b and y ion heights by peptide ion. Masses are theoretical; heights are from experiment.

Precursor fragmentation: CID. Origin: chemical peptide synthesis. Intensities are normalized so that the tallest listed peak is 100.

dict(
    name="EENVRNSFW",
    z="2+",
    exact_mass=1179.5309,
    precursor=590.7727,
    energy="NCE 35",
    peaks=[(976.448,100,"b8"),(205.097,67,"y1"),(709.342,50,"y5"),(352.166,31,"y2"),(488.728,24,"b8++"),(829.380,18,"b7"),(922.453,16,"y7"),(355.174,13,"y5++"),(553.241,11,"y4"),(628.305,11,"b5"),(472.204,7,"b4"),(808.410,6,"y6"),(461.730,6,"y7++"),(259.092,6,"b2"),(742.348,5,"b6"),(439.198,4,"y3"),(373.135,3,"b3"),(415.194,1,"b7++"),(526.251,1,"y8++"),(1051.496,1,"y8")]
)

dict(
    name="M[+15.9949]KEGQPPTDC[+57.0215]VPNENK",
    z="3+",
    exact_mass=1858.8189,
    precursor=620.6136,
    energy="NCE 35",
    peaks=[(635.790,100,"y11++"),(601.294,57,"y5"),(590.260,49,"b5"),(860.393,9,"y7"),(500.724,9,"b9++"),(630.273,8,"b11++"),(700.362,8,"y6"),(580.739,7,"b10++"),(800.343,6,"b14++"),(443.210,5,"b8++"),(301.151,5,"y5++"),(587.264,4,"y10++"),(975.420,4,"y8"),(261.156,3,"y2"),(792.852,2,"y14++"),(344.160,2,"b6++"),(1076.468,2,"y9"),(504.241,2,"y4"),(687.313,2,"b6"),(1173.521,2,"y10"),(885.413,2,"b8"),(538.737,2,"y9++"),(276.138,2,"b2"),(430.700,2,"y7++"),(1259.539,1,"b11"),(462.202,1,"b4"),(488.214,1,"y8++"),(735.821,1,"b13++"),(390.198,1,"y3"),(784.366,1,"b7"),(392.687,1,"b7++"),(1000.440,1,"b9"),(678.800,1,"b12++"),(405.180,1,"b3"),(350.685,1,"y6++"),(728.330,1,"y13++"),(856.899,1,"y15++"),(295.634,1,"b5++"),(1160.471,1,"b10"),(1270.573,1,"y11")]
)

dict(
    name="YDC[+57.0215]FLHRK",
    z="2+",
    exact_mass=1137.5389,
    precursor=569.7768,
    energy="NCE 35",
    peaks=[(430.732,100,"y6++"),(440.273,17,"y3"),(553.357,14,"y4"),(496.724,13,"b7++"),(700.425,12,"y5"),(488.245,10,"y7++"),(439.128,8,"b3"),(303.214,8,"y2"),(836.340,8,"b6"),(992.441,7,"b7"),(860.456,5,"y6"),(699.281,4,"b5"),(279.098,3,"b2"),(586.197,2,"b4"),(975.483,1,"y7"),(350.716,1,"y5++"),(277.182,1,"y4++")]
)

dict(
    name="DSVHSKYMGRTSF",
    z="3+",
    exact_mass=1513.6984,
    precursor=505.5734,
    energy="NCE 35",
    peaks=[(607.293,100,"y10++"),(567.289,84,"y5"),(698.329,58,"y6"),(656.827,58,"y11++"),(538.763,42,"y9++"),(431.200,29,"y7++"),(409.196,27,"b7++"),(474.716,24,"b8++"),(675.317,23,"b12++"),(439.194,23,"b4"),(861.392,23,"y7"),(654.321,22,"b6"),(284.148,15,"y5++"),(700.343,10,"y12++"),(349.668,9,"y6++"),(166.086,9,"y1"),(495.247,8,"y8++"),(203.066,8,"b2"),(526.226,8,"b5"),(581.277,7,"b10++"),(631.801,4,"b11++"),(989.487,4,"y8"),(253.118,3,"y2"),(510.267,3,"y4"),(817.384,3,"b7"),(1076.519,3,"y9"),(354.166,3,"y3"),(220.100,2,"b4++"),(302.135,2,"b3"),(255.637,1,"y4++"),(1005.446,1,"b9"),(948.424,1,"b8")]
)